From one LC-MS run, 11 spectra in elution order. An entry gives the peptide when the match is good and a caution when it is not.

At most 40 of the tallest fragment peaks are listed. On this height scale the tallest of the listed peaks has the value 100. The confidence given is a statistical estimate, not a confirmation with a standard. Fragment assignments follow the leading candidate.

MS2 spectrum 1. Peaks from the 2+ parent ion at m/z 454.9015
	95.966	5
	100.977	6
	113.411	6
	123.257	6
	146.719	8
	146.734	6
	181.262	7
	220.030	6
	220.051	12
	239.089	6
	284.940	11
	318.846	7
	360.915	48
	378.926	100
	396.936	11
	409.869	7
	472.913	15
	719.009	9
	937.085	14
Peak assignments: -
Putative peptide: none found
Observed mass: 907.788 Da

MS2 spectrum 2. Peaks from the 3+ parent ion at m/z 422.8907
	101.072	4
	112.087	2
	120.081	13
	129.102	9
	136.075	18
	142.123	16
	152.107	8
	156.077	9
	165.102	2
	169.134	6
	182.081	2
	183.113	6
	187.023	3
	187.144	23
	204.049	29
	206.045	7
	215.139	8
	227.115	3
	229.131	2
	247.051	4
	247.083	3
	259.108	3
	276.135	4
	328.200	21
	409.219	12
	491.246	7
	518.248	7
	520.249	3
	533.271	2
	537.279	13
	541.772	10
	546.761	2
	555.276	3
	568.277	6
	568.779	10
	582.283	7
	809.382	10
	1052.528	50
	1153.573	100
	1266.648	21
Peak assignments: Q immonium at 101.072, R-NH3 immonium at 112.087, Y immonium at 136.075, a2 at 187.144, b2 at 215.139, y2-NH3 at 229.131, y3 at 409.219, y9-NH3++ at 518.248, y4-NH3 at 520.249, y4 at 537.279, y10-NH3++ at 568.779, y7 at 809.382, y9 at 1052.528, y10 at 1153.573, p at 1266.648
Putative peptide: LTSRGSQQYRA, probable, 95%
Mass error: +2.1 ppm; Bonds covered: 5 of 10; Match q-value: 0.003; Observed mass: 1265.650 Da

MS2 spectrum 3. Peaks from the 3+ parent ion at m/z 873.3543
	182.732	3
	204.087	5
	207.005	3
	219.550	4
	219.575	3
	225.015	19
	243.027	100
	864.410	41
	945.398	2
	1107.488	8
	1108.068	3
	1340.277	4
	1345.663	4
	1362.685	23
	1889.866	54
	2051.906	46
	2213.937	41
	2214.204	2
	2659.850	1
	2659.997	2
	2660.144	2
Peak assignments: -
Putative peptide: not identified
Observed mass: 2617.041 Da

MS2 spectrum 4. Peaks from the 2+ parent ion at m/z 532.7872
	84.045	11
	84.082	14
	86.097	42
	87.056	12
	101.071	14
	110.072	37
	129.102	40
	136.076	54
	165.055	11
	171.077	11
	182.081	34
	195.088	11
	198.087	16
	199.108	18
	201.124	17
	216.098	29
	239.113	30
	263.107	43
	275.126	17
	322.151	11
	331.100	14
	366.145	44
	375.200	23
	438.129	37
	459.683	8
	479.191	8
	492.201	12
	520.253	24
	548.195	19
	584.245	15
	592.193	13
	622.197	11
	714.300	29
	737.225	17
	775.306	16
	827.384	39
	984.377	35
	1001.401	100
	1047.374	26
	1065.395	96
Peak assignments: -
Putative peptide: unknown
Observed mass: 1063.560 Da

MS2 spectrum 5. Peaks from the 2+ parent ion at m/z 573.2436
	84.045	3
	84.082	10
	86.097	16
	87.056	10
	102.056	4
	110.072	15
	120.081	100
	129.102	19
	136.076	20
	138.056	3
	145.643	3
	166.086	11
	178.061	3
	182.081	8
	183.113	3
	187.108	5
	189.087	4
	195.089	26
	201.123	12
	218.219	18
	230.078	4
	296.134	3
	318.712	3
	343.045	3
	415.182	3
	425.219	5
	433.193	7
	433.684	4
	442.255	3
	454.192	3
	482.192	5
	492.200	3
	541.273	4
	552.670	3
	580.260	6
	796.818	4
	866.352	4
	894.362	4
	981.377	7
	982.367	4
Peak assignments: N immonium at 87.056, H immonium at 110.072, F immonium at 120.081, y1 at 166.086, b2 at 195.089, int(ND) at 230.078, b3 at 296.134, b4-H2O at 415.182, b4 at 433.193, b8++ at 433.684, b9-NH3++ at 482.192, b5 at 580.260, b8 at 866.352
Putative peptide: GHTHFGNDNF, probable, 95%
Mass error: +3.5 ppm; Bonds covered: 6 of 9; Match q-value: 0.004; Organism: Homo sapiens; Observed mass: 1144.473 Da

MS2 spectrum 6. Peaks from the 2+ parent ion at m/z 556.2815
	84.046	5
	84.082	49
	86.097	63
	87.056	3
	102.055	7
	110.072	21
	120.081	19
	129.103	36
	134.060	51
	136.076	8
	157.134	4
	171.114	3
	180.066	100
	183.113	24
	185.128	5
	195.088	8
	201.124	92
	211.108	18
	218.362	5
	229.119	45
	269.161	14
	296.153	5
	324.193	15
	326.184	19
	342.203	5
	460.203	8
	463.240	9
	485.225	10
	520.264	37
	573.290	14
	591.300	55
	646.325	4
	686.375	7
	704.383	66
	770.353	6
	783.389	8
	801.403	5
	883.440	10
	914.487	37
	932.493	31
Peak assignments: -
Putative peptide: no confident match
Observed mass: 1110.548 Da

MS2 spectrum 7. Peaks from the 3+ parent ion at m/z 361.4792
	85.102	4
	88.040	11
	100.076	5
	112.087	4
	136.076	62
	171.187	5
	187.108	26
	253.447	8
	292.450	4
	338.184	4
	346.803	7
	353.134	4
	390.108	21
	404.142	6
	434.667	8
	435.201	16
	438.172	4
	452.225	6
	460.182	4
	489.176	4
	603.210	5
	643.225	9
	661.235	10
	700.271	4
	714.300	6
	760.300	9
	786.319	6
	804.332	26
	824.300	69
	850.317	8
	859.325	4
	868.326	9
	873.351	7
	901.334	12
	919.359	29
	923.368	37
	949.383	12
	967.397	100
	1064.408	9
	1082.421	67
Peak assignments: -
Putative peptide: unknown
Observed mass: 1081.416 Da

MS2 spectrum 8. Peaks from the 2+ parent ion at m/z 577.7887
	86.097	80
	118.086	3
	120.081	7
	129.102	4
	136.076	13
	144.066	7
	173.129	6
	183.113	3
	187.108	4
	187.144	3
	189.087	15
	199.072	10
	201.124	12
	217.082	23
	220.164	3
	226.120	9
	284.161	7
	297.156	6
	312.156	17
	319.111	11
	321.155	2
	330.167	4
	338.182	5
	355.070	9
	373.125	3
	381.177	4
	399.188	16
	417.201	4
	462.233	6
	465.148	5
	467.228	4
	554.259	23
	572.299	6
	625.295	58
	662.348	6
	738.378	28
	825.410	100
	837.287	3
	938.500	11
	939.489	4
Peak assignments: L/I immonium at 86.097, Y immonium at 136.076, int(IS-CO) at 173.129, int(IS-H2O) at 183.113, a2 at 189.087, b2-H2O at 199.072, int(IS) at 201.124, b2 at 217.082, b3-H2O at 312.156, y2-NH3 at 321.155, b3 at 330.167, y2 at 338.182, b4-H2O at 399.188, b4 at 417.201, y3 at 467.228, y4 at 554.259, y5 at 625.295, y6 at 738.378, y7 at 825.410, y8 at 938.500
Putative peptide: DTISLASERY, secure, 99%
Mass error: +1.2 ppm; Bonds covered: 7 of 9; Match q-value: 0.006; Organism: Homo sapiens; Observed mass: 1153.563 Da

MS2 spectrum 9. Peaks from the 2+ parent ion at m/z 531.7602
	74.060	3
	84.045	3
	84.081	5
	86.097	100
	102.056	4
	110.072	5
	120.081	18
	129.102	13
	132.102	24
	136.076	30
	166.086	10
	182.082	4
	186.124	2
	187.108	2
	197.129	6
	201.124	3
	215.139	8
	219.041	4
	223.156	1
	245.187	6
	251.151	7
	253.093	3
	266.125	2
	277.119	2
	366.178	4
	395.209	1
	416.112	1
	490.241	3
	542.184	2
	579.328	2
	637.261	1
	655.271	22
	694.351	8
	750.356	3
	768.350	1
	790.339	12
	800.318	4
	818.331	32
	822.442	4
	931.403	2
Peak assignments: L/I immonium at 86.097, H immonium at 110.072, y1 at 132.102, Y immonium at 136.076, a2 at 223.156, y2 at 245.187, b2 at 251.151, int(HD) at 253.093, b3 at 366.178, b6-H2O at 637.261, b6 at 655.271, a7 at 790.339, b7-H2O at 800.318, b7 at 818.331
Putative peptide: LHDSSDYLL, probable, 90%
Mass error: +2.7 ppm; Bonds covered: 5 of 8; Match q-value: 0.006; Observed mass: 1061.506 Da

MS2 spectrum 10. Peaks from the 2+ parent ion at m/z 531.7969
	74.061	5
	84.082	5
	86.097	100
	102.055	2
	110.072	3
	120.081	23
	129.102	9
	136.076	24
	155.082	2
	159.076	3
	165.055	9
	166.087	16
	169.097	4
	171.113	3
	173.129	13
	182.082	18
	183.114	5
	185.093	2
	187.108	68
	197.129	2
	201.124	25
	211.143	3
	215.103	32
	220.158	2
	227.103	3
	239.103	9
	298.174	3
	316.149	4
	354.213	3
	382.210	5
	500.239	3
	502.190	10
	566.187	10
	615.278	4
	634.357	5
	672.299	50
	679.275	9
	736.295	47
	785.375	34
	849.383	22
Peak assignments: -
Putative peptide: no confident match
Observed mass: 1061.579 Da

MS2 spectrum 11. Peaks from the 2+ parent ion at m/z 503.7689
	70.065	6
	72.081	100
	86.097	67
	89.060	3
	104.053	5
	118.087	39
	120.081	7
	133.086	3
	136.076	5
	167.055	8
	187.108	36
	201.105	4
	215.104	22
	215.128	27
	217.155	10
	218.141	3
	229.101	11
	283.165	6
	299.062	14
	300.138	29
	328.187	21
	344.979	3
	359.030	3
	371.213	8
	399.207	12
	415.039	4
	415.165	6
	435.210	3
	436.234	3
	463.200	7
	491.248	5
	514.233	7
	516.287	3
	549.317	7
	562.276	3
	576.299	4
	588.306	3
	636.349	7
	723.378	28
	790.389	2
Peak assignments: P immonium at 70.065, V immonium at 72.081, L/I immonium at 86.097, M immonium at 104.053, y1 at 118.087, Y immonium at 136.076, a2 at 187.108, int(PM-CO) at 201.105, b2 at 215.104, y2 at 217.155, int(PM) at 229.101, int(PMA) at 300.138, b3 at 328.187, int(PMAV) at 399.207, int(YPMA) at 463.200, b4 at 491.248, y5 at 516.287, b5 at 588.306, b7 at 790.389
Putative peptide: DVIYPMAVV, probable, 90%
Mass error: +2.7 ppm; Bonds covered: 6 of 8; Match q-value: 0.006; Organism: Homo sapiens; Observed mass: 1005.523 Da

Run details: The sample under study is from Homo sapiens. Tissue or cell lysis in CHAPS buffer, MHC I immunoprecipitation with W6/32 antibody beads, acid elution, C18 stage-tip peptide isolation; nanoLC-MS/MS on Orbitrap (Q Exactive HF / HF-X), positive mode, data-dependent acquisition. Sample details: extract: MHC class I immunoprecipitated peptides. Measurement was carried out with no protease digestion.